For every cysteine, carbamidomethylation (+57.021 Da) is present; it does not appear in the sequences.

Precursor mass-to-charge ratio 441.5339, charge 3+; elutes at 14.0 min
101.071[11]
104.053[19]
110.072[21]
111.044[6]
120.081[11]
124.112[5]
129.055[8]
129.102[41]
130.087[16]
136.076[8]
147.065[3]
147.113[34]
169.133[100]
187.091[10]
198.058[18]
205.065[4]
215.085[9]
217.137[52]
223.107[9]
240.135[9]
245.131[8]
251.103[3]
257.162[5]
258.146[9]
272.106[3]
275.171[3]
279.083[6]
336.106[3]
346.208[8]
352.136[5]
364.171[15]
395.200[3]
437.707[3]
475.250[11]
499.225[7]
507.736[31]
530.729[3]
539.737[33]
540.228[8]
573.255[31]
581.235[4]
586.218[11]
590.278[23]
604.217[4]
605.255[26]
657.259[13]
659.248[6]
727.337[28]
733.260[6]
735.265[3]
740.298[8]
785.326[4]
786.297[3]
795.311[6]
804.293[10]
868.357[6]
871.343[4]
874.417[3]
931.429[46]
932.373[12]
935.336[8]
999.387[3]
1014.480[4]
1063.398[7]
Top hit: LMM(+15.99)GFHDEAQK (99%)
Modifications: oxidation on M3 | Monoisotopic mass: 1321.5795 Da | Error: +0.3 ppm | Explained intensity: 60% | Bond coverage: 10 of 10 | Protein's organism: Sordaria macrospora | Observed mass: 1321.580 Da | Stretches of unproven order: none
Peak assignments: a2+ = 217.137, y8+ = 931.429, y1-H2O+ = 129.102, y1+ = 147.113, y9++ = 539.737, y9-CH4SO++ = 507.736, y5-NH3+ = 573.255, y6+ = 727.337, y10++ = 605.255, y5+ = 590.278, imm H = 110.072, imm M = 104.053, y1-NH3+ = 130.087, y6++ = 364.171, imm F = 120.081, imm Q = 101.071, y4+ = 475.250, y2-NH3+ = 258.146, y3+ = 346.208, b2+ = 245.131, int MM(+15.99) = 279.083, y2-H2O+ = 257.162, int M(+15.99)G = 205.065, y9-H2O++ = 530.729, int MM(+15.99)G = 336.106, y2+ = 275.171, y7++ = 437.707

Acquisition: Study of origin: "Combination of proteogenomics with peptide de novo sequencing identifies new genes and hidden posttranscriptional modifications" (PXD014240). The analysed material came from Sordaria macrospora. The digest was prepared with trypsin.